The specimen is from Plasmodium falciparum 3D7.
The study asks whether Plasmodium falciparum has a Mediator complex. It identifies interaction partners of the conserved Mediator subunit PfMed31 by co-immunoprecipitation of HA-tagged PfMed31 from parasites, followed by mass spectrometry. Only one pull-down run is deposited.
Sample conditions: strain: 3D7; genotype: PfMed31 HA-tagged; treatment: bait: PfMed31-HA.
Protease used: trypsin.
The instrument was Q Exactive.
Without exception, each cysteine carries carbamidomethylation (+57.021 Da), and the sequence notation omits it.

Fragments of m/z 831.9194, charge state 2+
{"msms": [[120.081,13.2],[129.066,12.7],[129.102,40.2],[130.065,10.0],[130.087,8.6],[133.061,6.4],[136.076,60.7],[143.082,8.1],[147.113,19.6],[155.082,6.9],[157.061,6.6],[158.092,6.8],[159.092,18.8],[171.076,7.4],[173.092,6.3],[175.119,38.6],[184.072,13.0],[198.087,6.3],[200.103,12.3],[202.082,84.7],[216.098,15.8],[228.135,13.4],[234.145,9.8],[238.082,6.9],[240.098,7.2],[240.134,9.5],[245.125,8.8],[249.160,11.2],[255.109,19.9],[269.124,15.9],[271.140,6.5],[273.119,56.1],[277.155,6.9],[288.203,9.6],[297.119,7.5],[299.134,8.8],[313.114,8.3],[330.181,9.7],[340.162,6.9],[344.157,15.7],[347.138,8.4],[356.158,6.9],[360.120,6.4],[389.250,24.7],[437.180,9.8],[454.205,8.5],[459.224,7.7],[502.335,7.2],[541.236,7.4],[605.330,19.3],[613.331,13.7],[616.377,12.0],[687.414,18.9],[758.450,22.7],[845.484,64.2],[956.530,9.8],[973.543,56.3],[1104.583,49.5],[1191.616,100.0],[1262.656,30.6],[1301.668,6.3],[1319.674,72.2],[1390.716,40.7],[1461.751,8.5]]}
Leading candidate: NSAAGASMQSAANITLR, high, 90%
Modified residues: none | Calculated monoisotopic mass: 1661.8155 Da | Precursor error: +5.2 ppm | Bond coverage: 15 of 16 | From protein: Pyruvate kinase (PF3D7_0626800, C6KTA4) | Location: 8-24 | Organism: Plasmodium falciparum | Neutral mass: 1661.824 Da
Fragment annotation: 175.119 y1 | 288.203 y2 | 389.250 y3 | 502.335 y4 | 616.377 y5 | 687.414 y6 | 758.450 y7 | 845.484 y8 | 973.543 y9 | 1104.583 y10 | 1191.616 y11 | 1262.656 y12 | 1319.674 y13 | 1390.716 y14 | 1461.751 y15 | 202.082 b2 | 273.119 b3 | 344.157 b4 | 158.092 y1-NH3 | 1301.668 y13-H2O | 184.072 b2-H2O | 255.109 b3-H2O | 454.205 b6-H2O | 541.236 b7-H2O | 245.125 a3 | 129.066 int. AG | 143.082 int. AA | 198.087 int. QS-H2O | 200.103 int. AAG | 216.098 int. QS | 228.135 int. NI | 271.140 int. AAGA | 347.138 int. SMQ